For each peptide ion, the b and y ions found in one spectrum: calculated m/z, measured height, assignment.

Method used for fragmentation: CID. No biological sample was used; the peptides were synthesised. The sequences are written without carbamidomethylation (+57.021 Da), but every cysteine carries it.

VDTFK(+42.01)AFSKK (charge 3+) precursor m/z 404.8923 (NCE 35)
215.103 | 12 "b2"
255.158 | 1 "y4²⁺"
316.150 | 1 "b3"
317.166 | 1 "b5²⁺"
362.240 | 2 "y3"
375.729 | 3 "y6²⁺"
449.263 | 8 "y7²⁺"
499.787 | 100 "y8²⁺"
509.308 | 2 "y4"
557.301 | 79 "y9²⁺"
580.345 | 2 "y5"

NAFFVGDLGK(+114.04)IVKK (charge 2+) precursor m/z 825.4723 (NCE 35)
275.208 | 8 "y2"
333.156 | 40 "b3"
374.276 | 7 "y3"
450.305 | 7 "y7²⁺"
480.224 | 21 "b4"
487.360 | 11 "y4"
536.330 | 3 "y9²⁺"
579.293 | 13 "b5"
585.864 | 8 "y10²⁺"
636.314 | 4 "b6"
638.838 | 3 "b11²⁺"
659.398 | 35 "y11²⁺"
688.372 | 2 "b12²⁺"
729.498 | 10 "y5"
732.932 | 79 "y12²⁺"
751.341 | 14 "b7"
752.420 | 10 "b13²⁺"
768.451 | 15 "y13²⁺"
786.520 | 36 "y6"
864.425 | 8 "b8"
899.604 | 47 "y7"
921.446 | 4 "b9"
1014.631 | 8 "y8"
1071.652 | 100 "y9"
1163.584 | 7 "b10"
1170.720 | 41 "y10"
1276.668 | 7 "b11"
1317.789 | 26 "y11"
1375.737 | 12 "b12"
1464.857 | 4 "y12"
1503.832 | 3 "b13"

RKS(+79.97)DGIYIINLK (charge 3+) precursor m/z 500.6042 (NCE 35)
147.113 | 2 "y1"
226.604 | 2 "b3²⁺"
244.166 | 3 "y4²⁺"
260.197 | 4 "y2"
284.118 | 7 "b4²⁺"
285.203 | 19 "b2"
300.708 | 3 "y5²⁺"
312.629 | 1 "b5²⁺"
369.171 | 16 "b6²⁺"
374.240 | 11 "y3"
382.239 | 30 "y6²⁺"
438.781 | 4 "y7²⁺"
450.702 | 10 "b7²⁺"
452.202 | 4 "b3"
467.292 | 6 "y8²⁺"
487.324 | 65 "y4"
507.244 | 2 "b8²⁺"
563.786 | 4 "b9²⁺"
567.229 | 9 "b4"
600.408 | 58 "y5"
608.305 | 1 "y10²⁺"
620.808 | 5 "b10²⁺"
624.250 | 5 "b5"
672.352 | 1 "y11²⁺"
677.350 | 3 "b11²⁺"
737.334 | 20 "b6"
763.471 | 100 "y6"
876.555 | 3 "y7"
900.398 | 2 "b7"
933.577 | 3 "y8"

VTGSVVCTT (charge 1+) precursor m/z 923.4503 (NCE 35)
345.177 | 7 "b4"
381.144 | 43 "y3"
444.245 | 60 "b5"
480.212 | 47 "y4"
543.314 | 77 "b6"
579.281 | 8 "y5"
666.313 | 8 "y6"
703.344 | 58 "b7"
723.334 | 100 "y7"
804.392 | 73 "b8"
824.382 | 16 "y8"

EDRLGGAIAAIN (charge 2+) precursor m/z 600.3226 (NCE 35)
246.145 | 13 "y2"
317.182 | 5 "y3"
350.175 | 1 "b7²⁺"
388.219 | 13 "y4"
401.178 | 4 "b3"
442.235 | 12 "b9²⁺"
478.288 | 100 "y10²⁺"
501.303 | 7 "y5"
514.262 | 8 "b4"
534.296 | 93 "b11²⁺"
535.801 | 8 "y11²⁺"
571.283 | 5 "b5"
572.340 | 12 "y6"
628.305 | 3 "b6"
629.362 | 3 "y7"
686.383 | 4 "y8"
699.342 | 11 "b7"
799.467 | 31 "y9"
812.426 | 31 "b8"
883.463 | 25 "b9"
954.500 | 77 "b10"
955.568 | 33 "y10"
1067.584 | 25 "b11"